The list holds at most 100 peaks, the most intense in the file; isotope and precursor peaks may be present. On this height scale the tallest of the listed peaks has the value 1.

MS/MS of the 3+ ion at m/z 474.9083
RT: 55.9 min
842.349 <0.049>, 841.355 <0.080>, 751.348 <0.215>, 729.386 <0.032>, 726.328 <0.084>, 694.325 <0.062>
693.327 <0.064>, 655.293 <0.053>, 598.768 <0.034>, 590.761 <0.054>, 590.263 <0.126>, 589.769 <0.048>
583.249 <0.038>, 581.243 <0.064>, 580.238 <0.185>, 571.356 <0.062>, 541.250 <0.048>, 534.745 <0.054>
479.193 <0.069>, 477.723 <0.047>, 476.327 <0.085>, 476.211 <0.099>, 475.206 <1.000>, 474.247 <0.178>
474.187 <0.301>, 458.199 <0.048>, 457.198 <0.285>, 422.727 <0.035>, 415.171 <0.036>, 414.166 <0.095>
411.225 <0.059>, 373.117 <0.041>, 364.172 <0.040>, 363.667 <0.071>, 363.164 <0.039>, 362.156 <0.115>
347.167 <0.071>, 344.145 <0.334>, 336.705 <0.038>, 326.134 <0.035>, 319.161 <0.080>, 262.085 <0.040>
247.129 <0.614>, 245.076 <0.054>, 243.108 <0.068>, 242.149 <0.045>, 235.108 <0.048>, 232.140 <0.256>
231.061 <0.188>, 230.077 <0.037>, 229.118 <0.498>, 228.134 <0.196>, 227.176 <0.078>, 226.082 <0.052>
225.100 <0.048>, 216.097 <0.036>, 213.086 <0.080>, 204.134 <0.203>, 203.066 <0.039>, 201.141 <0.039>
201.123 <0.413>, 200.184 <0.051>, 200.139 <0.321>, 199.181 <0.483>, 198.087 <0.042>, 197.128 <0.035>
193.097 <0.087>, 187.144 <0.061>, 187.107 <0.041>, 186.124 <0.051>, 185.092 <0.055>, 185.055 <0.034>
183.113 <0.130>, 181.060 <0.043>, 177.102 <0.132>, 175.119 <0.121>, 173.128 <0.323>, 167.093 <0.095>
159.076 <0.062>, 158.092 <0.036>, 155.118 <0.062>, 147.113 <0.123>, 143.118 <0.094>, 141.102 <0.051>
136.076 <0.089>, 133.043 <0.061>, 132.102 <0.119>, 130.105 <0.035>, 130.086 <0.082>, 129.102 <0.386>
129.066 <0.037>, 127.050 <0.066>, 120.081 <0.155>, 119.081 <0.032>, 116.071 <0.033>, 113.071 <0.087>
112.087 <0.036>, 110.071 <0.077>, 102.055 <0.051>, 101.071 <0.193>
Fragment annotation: 101.071: Q immonium | 110.071: H immonium | 112.087: R-NH3 immonium | 158.092: y1-NH3 | 175.119: y1 | 199.181: a2 | 200.184: a2 isotope | 227.176: b2 | 232.140: y2 | 347.167: y3 | 363.667: y6++ | 364.172: y6++ isotope | 477.723: y8++ | 534.745: y9++ | 541.250: y4 | 589.769: y10-H2O++ | 590.263: y10-NH3++ | 590.761: y10-NH3++ isotope | 598.768: y10++ | 655.293: y5 | 726.328: y6 | 841.355: y7
Best hit: LIQNLDANH[Carbamidomethyl]DGR
Reliability: good, 90%
Could also be: n/a
Modified residues: carbamidomethylation on H9
Calculated mass: 1421.7011 Da
Precursor error: +1.4 ppm
Intensity explained: 18%
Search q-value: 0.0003
Protein match: Protein S100-A16 (S100A16, Q96FQ6)
Taxon: Homo sapiens
Precursor neutral mass: 1421.703 Da

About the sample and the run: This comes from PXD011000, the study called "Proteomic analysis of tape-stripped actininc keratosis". Species sampled: Homo sapiens. Sample conditions: material: skin stratum corneum (tape strip); clinical group: actinic keratosis lesion. The proteins were cleaved with trypsin. Which instrument and fragmentation? Q Exactive and HCD.